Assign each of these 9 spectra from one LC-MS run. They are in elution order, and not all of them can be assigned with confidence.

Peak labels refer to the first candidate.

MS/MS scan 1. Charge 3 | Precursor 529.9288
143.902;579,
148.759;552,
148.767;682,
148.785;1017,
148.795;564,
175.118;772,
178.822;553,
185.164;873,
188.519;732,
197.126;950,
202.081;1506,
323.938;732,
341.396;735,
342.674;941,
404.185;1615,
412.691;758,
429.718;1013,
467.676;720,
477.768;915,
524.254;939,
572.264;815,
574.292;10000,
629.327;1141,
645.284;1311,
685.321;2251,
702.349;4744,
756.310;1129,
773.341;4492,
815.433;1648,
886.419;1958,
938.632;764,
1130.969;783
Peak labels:
* 175.118 = y(1) +R
* 404.185 = y(3) +ND
* 574.292 = y(5) +GL
* 702.349 = y(6) +Q
* 815.433 = y(7) +L
* 629.327 = y(10)²⁺ +K[+57.0215]EQ
* 202.081 = b(2) +SN
* 645.284 = b(5) +EK[+57.0215]E
* 773.341 = b(6) +Q
* 886.419 = b(7) +L
* 685.321 = y(6)-NH3
* 342.674 = y(6)-H2O²⁺
* 756.310 = b(6)-NH3
* 524.254 = prec-NH3³⁺
* 572.264 = internal EK[+57.0215]EQ
Top hit: SNEK[+57.0215]EQLQGLNDR
Assignment confidence: 40%
Other contenders: SNEKE[+57.0215]QLQGLNDR, probability 30%
Localization is not certain.

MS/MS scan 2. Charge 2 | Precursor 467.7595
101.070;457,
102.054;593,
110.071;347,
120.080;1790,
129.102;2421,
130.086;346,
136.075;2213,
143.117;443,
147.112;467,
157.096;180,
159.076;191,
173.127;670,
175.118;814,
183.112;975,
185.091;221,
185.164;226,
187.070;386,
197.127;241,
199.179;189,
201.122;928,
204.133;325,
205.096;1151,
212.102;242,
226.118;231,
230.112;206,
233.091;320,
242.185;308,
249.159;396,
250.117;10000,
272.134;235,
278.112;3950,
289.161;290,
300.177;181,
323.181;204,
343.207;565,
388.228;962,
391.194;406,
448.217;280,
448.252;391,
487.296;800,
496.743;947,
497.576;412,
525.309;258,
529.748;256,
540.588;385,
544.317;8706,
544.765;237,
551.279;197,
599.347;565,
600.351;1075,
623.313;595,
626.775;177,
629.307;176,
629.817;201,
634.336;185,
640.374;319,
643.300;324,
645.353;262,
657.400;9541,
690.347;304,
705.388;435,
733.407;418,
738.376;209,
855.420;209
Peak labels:
* 175.118 = y(1) +R
* 289.161 = y(2) +N
* 388.228 = y(3) +V
* 487.296 = y(4) +V
* 544.317 = y(5) +G
* 657.400 = y(6) +I
* 278.112 = b(2) +[+57.0215]-GY
* 391.194 = b(3) +I
* 448.217 = b(4) +G
* 272.134 = y(2)-NH3
* 640.374 = y(6)-NH3
* 250.117 = a(2)
* 129.102 = internal GV-CO
* 157.096 = internal GV
* 136.075 = immonium Y
Top hit: [+57.0215]-GYIGVVNR
Assignment confidence: 65%

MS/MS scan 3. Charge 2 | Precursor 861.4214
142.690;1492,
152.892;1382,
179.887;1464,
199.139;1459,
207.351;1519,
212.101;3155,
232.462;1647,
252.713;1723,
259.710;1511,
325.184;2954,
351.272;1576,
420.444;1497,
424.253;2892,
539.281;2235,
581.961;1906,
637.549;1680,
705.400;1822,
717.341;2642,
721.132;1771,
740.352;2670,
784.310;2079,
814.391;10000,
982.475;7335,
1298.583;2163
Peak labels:
* 717.341 = y(6)
* 814.391 = y(7) +P
* 982.475 = y(9) +PA
* 1298.583 = y(12) +DSN
* 212.101 = b(2) +[+57.0215]-PG
* 325.184 = b(3) +L
* 424.253 = b(4) +V
* 539.281 = b(5) +D
* 740.352 = b(7) +SN
Top hit: [+57.0215]-PGLVDSNPAPPESQEK
Assignment confidence: 40%

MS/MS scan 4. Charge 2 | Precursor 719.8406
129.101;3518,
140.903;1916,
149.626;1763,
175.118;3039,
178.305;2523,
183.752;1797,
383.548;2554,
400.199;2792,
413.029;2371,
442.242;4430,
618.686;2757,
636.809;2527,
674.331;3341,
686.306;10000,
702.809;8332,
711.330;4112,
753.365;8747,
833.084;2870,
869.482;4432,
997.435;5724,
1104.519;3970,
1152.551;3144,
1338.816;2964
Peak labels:
* 175.118 = y(1) +R
* 753.365 = y(6)
* 997.435 = y(8) +ED
* 442.242 = b(3) +[+57.0215]-RLD
* 686.306 = b(5) +ED
* 400.199 = b(6)²⁺ +L
* 1104.519 = b(9) +AAY
* 711.330 = prec-NH3²⁺
Top hit: [+57.0215]-RLDEDLAAYC[+57.0215]R
Assignment confidence: 60%
Other contenders: RLD[+57.0215]EDLAAYC[+57.0215]R, probability 10%
Localization is not certain.

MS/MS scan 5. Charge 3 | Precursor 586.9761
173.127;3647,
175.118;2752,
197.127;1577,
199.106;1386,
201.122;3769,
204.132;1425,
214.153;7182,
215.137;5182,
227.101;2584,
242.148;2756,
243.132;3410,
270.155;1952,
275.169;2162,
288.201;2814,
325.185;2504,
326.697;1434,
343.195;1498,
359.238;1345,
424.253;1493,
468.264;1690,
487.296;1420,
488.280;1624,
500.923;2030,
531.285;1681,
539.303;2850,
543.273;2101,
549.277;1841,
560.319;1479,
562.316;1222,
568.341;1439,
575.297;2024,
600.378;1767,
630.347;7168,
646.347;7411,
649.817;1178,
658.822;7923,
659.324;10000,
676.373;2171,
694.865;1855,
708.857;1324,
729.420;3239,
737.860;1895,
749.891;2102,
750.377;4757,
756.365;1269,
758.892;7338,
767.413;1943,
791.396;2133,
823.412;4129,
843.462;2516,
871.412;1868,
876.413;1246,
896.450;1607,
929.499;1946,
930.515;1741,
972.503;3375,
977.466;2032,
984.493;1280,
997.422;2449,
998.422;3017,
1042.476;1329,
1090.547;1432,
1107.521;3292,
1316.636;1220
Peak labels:
* 175.118 = y(1) +R
* 468.264 = y(3) +H[+57.0215]V
* 539.303 = y(4) +A
* 270.155 = y(4)²⁺
* 326.697 = y(5)²⁺ +I
* 767.413 = y(6) +D
* 896.450 = y(7) +E
* 630.347 = y(10)²⁺ +HLL
* 694.865 = y(11)²⁺ +E
* 758.892 = y(12)²⁺ +Q
* 823.412 = y(13)²⁺ +E
* 549.277 = y(13)³⁺
* 243.132 = b(2) +LE
* 750.377 = b(6)
* 1107.521 = b(9) +LED
* 749.891 = y(12)-H2O²⁺
* 215.137 = a(2)
* 343.195 = a(3)
Top hit: LEQEHLLEDIAH[+57.0215]VR
Assignment confidence: 75%

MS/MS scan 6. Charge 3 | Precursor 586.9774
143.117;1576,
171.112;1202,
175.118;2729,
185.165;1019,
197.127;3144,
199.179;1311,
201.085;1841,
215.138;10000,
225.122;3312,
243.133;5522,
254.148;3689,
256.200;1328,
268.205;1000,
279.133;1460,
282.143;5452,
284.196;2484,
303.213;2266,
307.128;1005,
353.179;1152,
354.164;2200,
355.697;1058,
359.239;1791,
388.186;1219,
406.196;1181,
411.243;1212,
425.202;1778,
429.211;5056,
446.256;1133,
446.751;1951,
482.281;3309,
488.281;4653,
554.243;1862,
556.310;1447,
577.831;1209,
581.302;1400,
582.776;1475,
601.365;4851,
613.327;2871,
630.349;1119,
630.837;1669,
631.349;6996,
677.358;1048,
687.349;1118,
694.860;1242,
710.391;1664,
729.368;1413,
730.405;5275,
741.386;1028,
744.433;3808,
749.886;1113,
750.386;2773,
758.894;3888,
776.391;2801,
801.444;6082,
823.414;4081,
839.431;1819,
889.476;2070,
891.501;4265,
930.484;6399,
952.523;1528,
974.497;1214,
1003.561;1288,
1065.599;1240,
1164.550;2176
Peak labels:
* 175.118 = y(1) +R
* 411.243 = y(3) +HV
* 482.281 = y(4) +A
* 710.391 = y(6) +DI
* 355.697 = y(6)²⁺
* 839.431 = y(7) +E
* 952.523 = y(8) +L
* 1065.599 = y(9) +L
* 630.349 = y(10)²⁺ +H[+57.0215]
* 694.860 = y(11)²⁺ +E
* 758.894 = y(12)²⁺ +Q
* 823.414 = y(13)²⁺ +E
* 243.133 = b(2) +LE
* 1164.550 = b(9)
* 582.776 = b(9)²⁺
* 749.886 = y(12)-H2O²⁺
* 750.386 = y(12)-NH3²⁺
* 225.122 = b(2)-H2O
* 353.179 = b(3)-H2O
* 354.164 = b(3)-NH3
* 215.138 = a(2)
* 581.302 = prec-NH3³⁺
Top hit: LEQEH[+57.0215]LLEDIAHVR
Assignment confidence: 70%

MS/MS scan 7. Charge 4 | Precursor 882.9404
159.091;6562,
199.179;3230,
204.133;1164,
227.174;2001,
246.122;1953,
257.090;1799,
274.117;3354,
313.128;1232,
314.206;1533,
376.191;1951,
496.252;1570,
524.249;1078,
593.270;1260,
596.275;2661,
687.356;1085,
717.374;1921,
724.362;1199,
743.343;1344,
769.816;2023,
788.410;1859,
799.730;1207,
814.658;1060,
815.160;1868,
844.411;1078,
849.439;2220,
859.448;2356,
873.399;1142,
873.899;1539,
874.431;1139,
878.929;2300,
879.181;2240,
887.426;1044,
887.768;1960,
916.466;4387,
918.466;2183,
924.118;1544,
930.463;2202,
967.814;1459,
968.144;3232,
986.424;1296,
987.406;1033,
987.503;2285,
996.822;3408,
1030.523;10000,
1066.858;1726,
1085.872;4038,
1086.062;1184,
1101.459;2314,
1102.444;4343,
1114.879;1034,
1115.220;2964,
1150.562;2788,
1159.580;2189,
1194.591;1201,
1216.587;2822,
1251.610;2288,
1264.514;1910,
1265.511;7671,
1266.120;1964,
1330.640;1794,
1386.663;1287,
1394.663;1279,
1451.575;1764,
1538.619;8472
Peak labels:
* 204.133 = y(2) +GK
* 717.374 = y(6)
* 788.410 = y(7) +A
* 859.448 = y(8) +A
* 916.466 = y(9) +G
* 987.503 = y(10) +A
* 1150.562 = y(11) +Y
* 1251.610 = y(12) +T
* 849.439 = y(16)²⁺
* 1030.523 = y(19)²⁺ +PQH
* 687.356 = y(19)³⁺
* 1216.587 = y(22)²⁺ +DEQ
* 1266.120 = y(23)²⁺ +V
* 844.411 = y(23)³⁺
* 1330.640 = y(24)²⁺ +E
* 887.426 = y(24)³⁺
* 1394.663 = y(25)²⁺ +Q
* 967.814 = y(26)³⁺ +L
* 996.822 = y(27)³⁺ +S
* 1066.858 = y(29)³⁺ +PL
* 1085.872 = y(30)³⁺ +G
* 814.658 = y(30)⁴⁺
* 1114.879 = y(31)³⁺ +S
* 274.117 = b(2) +WS
* 313.128 = b(3)-H2O
* 246.122 = a(2)
* 314.206 = internal LSL
* 159.091 = immonium W
* 887.768 = y(24)³⁺ iso1
* 968.144 = y(26)³⁺ iso1
* 1115.220 = y(31)³⁺ iso1
Top hit: WSGPLSLQEVDEQPQHPLHVTYAGAAVD[+57.0215]ELGK
Assignment confidence: 35%
Other contenders: WSGPLSLQEVDEQPQHPLHVTYAGAAVDE[+57.0215]LGK, probability 30%
Localization is not certain.

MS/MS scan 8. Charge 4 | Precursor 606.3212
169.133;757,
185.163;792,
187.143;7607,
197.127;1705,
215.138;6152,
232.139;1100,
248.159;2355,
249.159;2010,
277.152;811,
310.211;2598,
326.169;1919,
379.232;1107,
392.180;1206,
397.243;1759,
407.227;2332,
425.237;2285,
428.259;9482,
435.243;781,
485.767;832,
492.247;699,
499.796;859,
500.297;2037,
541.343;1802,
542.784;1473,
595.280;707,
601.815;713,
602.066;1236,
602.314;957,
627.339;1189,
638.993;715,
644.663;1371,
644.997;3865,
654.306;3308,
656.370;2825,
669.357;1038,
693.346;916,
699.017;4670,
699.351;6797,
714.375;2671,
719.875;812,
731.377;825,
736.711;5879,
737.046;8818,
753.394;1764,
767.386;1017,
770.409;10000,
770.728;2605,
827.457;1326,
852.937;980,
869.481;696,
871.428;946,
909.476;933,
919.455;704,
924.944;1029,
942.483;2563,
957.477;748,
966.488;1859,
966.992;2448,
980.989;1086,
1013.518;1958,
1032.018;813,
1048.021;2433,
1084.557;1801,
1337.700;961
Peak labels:
* 248.159 = y(2) +TK
* 627.339 = y(5) +HIE
* 714.375 = y(6) +S
* 827.457 = y(7) +L
* 942.483 = y(8) +D
* 1013.518 = y(9) +A
* 1084.557 = y(10) +A
* 542.784 = y(10)²⁺
* 1337.700 = y(13) +PGV
* 669.357 = y(13)²⁺
* 719.875 = y(14)²⁺ +T
* 966.488 = y(18)²⁺
* 644.663 = y(18)³⁺
* 1048.021 = y(19)²⁺ +Y
* 699.017 = y(19)³⁺
* 736.711 = y(20)³⁺ +L
* 215.138 = b(2) +LT
* 966.992 = b(18)²⁺
* 644.997 = b(18)³⁺
* 957.477 = y(18)-H2O²⁺
* 197.127 = b(2)-H2O
* 310.211 = b(3)-H2O
* 187.143 = a(2)
* 601.815 = prec-H2O⁴⁺
* 602.066 = prec-NH3⁴⁺
* 249.159 = internal LY-CO
* 277.152 = internal LY
* 392.180 = internal LYD
* 602.314 = prec-NH3⁴⁺ iso1
* 699.351 = y(19)³⁺ iso1
* 737.046 = y(20)³⁺ iso1
Top hit: LTLYDIAH[+57.0215]TPGVAADLSHIETK
Assignment confidence: 55%
Other contenders: LTLYD[+57.0215]IAHTPGVAADLSHIETK, probability 15%
Localization is not certain.

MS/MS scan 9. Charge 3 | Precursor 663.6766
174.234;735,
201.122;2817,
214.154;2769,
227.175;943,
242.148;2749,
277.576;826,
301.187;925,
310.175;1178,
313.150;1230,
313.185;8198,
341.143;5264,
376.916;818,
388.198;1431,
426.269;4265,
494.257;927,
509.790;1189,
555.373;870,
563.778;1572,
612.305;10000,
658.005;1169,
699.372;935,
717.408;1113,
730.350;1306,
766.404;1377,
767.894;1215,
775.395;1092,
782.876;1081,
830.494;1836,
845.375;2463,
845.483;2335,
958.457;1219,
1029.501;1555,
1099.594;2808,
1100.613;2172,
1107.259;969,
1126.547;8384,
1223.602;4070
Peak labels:
* 310.175 = y(2) +YK
* 730.350 = y(5) +WAY
* 845.375 = y(6) +D
* 958.457 = y(7) +I
* 1029.501 = y(8) +A
* 1126.547 = y(9) +P
* 563.778 = y(9)²⁺
* 1223.602 = y(10) +P
* 612.305 = y(10)²⁺
* 242.148 = b(2) +[+57.0215]-LA
* 313.185 = b(3) +A
* 426.269 = b(4) +L
* 766.404 = b(7) +PEN
* 214.154 = a(2)
* 341.143 = internal PEN
* 494.257 = internal PPAID
Top hit: [+57.0215]-LAALPENPPAIDWAYYK
Assignment confidence: 75%

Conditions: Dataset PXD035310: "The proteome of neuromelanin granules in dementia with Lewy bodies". The sample is from Homo sapiens. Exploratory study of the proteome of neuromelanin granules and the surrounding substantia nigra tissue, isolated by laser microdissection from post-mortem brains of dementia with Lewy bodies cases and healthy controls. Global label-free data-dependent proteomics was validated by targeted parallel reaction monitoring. Cleavage enzyme: trypsin. Mass spectrometer Orbitrap Fusion Lumos, fragmentation HCD.